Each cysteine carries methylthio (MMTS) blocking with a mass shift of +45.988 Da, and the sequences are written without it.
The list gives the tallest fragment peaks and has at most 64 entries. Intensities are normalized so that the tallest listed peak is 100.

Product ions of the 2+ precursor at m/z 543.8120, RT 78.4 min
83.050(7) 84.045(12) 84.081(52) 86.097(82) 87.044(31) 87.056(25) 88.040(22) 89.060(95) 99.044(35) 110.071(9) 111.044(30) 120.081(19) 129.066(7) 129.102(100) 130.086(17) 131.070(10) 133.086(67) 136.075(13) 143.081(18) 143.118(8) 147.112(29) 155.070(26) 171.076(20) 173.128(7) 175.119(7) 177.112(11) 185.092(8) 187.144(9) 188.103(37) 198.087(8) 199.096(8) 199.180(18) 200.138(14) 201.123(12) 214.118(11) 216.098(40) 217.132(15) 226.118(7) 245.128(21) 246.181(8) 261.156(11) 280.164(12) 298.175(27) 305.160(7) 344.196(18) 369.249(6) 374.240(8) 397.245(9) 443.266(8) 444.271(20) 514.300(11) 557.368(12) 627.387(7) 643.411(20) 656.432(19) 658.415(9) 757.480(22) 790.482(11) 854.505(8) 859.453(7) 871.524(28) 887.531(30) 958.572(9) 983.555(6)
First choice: NTNTLPSLVK - 99%
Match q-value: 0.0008
From protein: NADP-specific glutamate dehydrogenase 2 (GDH3, P39708)
Protein positions: 427-436
Taxon: Saccharomyces cerevisiae
Ions assigned: y1 = 147.112, y2 = 246.181, y6 = 656.432, y7 = 757.480, y8 = 871.524, b2 = 216.098, y1-18 = 129.102, y1-17 = 130.086, b2-18 = 198.087, a1 = 87.056, a2 = 188.103, int(LPS-18) = 280.164, int(LPS) = 298.175, int(PSLV) = 397.245, immonium K-17 = 84.081, immonium L/I = 86.097
Further peaks fit a co-eluting peptide: KAPFVVALNK [z=2] - b2 = 200.138, y2 = 261.156, y3 = 374.240, y6 = 643.411, y7 = 790.482, y8 = 887.531, y9 = 958.572

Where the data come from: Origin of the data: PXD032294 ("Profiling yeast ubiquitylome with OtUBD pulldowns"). Species of origin: Saccharomyces cerevisiae. Experimental condition: material: whole cell lysate, affinity pulldown eluate; medium: YPD; time: mid-exponential phase. For digestion, trypsin was used. These spectra were measured on Q Exactive.